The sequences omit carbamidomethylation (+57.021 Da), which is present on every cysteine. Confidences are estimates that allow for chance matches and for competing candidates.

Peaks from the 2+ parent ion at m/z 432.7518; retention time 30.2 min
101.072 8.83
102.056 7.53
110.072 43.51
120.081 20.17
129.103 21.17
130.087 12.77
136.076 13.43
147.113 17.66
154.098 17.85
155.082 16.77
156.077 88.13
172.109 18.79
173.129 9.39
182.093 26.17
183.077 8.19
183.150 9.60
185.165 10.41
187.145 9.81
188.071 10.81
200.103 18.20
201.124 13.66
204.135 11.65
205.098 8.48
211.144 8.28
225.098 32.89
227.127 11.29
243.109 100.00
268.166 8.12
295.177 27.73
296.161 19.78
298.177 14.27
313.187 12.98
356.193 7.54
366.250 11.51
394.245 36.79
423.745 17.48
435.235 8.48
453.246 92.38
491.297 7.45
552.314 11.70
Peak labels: 101.072 (a1) | 110.072 (imm H) | 156.077 (y1) | 172.109 (a2) | 173.129 (internal IS-CO) | 182.093 (b2-H2O) | 183.077 (b2-NH3) | 183.150 (internal PI-CO) | 200.103 (b2) | 201.124 (internal IS) | 211.144 (internal PI) | 225.098 (y2-H2O) | 227.127 (y4²⁺) | 243.109 (y2) | 295.177 (b3-H2O) | 296.161 (b3-NH3) | 298.177 (internal PIS) | 313.187 (b3) | 356.193 (y3) | 394.245 (b4-H2O) | 423.745 (p-H2O²⁺) | 435.235 (y4-H2O) | 453.246 (y4) | 491.297 (b5-H2O) | 552.314 (y5)
ID: QALVPISH
Estimated confidence: very strong, 99%
Other candidates: none in contention
Modifications: none | Calculated monoisotopic mass: 863.4865 Da | Error: +2.9 ppm | Explained intensity: 77% | Precursor neutral mass: 863.489 Da | Specificity: one end was not made by the enzyme

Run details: Taxon: Actinia fragacea. Sample details: extract: SDT buffer protein extract, trypsin digest. The protease used was trypsin. Instrument: Q Exactive HF; fragmentation: HCD.